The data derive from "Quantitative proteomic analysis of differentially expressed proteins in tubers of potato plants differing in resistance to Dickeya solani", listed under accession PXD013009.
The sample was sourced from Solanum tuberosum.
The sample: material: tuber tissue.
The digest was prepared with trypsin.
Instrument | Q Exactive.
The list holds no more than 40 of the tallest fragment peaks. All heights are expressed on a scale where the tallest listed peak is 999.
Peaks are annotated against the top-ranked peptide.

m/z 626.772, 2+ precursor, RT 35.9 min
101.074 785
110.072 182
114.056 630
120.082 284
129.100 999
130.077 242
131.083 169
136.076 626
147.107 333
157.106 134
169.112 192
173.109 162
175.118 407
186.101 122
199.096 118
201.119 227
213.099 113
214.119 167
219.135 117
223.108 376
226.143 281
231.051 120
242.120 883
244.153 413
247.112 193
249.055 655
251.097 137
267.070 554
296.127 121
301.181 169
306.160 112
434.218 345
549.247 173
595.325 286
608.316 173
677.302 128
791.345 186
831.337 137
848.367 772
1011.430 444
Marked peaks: 175.118 = y1, 306.160 = y2, 434.218 = y3, 549.247 = y4, 677.302 = y5, 791.345 = y6, 848.367 = y7, 1011.430 = y8, 114.056 = b1, 831.337 = y7-NH3, 214.119 = a2, 136.076 = imm(Y)
Leading candidate: [Acetyl]-AQYGNQDQMR
Confidence: secure
Mods: acetylation on the N-terminus
Calculated monoisotopic mass: 1251.5302 Da
Intensity explained: 33%
Bond coverage: 9 of 9